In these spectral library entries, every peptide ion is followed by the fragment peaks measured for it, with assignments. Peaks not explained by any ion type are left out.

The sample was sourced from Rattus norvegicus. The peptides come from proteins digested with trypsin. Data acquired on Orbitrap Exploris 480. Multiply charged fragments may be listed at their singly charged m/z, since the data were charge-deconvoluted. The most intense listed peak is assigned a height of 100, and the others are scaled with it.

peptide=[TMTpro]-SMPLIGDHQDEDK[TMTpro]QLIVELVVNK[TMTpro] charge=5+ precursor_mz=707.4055
[110.07, 4] H immonium,
[229.12, 3] internal VE,
[305.21, 4] tag ion,
[451.32, 20] y1,
[523.29, 3] b2,
[565.36, 24] y2,
[664.43, 17] y3,
[763.50, 3] y4,
[843.46, 5] b17+++,
[2075.07, 22] b13,
[2203.12, 100] b14,
[2316.21, 54] b15,
[2429.29, 57] b16,
[2657.40, 49] b18
Estimated probability: 0.99

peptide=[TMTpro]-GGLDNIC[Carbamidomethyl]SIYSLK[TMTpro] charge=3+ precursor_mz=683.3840
[136.08, 14] Y immonium,
[173.13, 4] internal SI-CO,
[201.12, 6] internal SI,
[230.08, 10] internal DN,
[305.21, 3] tag ion,
[362.24, 4] b1,
[419.25, 5] b2,
[451.32, 53] y1,
[532.34, 20] b3,
[564.40, 24] y2,
[647.37, 22] b4,
[651.43, 27] y3,
[761.41, 100] b5,
[814.50, 36] y4,
[846.50, 5] a6,
[847.50, 5] a6 iso1,
[874.49, 37] b6
Estimated probability: 0.99

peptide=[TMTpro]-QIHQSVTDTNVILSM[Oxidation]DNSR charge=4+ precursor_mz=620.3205
[110.07, 31] H immonium,
[175.12, 21] y1,
[342.21, 11] b3++,
[376.19, 18] y3,
[406.24, 44] b4++,
[449.76, 68] b5++,
[499.29, 11] b6++,
[540.81, 14] b7-H2O++,
[546.36, 14] b2,
[661.29, 70] y6-CH4SO,
[683.41, 21] b3,
[725.29, 66] y6,
[774.37, 27] y7-CH4SO,
[838.37, 38] y7,
[979.56, 73] b6-H2O,
[1213.65, 100] b8
Estimated probability: 0.99

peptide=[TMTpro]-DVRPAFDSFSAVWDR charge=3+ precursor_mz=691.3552
[112.09, 3] R-NH3 immonium,
[120.08, 21] F immonium,
[158.09, 3] y1-NH3,
[159.09, 23] W immonium,
[175.12, 41] y1,
[286.15, 3] internal VW,
[290.15, 4] y2,
[305.21, 12] tag ion,
[420.24, 36] b1,
[553.30, 8] b7++,
[658.38, 9] b3-NH3,
[713.87, 3] b10++,
[733.36, 7] y6,
[798.92, 7] b12++,
[818.40, 3] y14-NH3++,
[949.47, 10] b14++,
[967.46, 27] y8,
[1082.49, 9] y9,
[1300.59, 4] y11,
[1397.64, 43] y12,
[1469.78, 4] a11,
[1497.76, 13] b11,
[1652.81, 100] y14,
[2072.05, 44] prec
Estimated probability: 0.99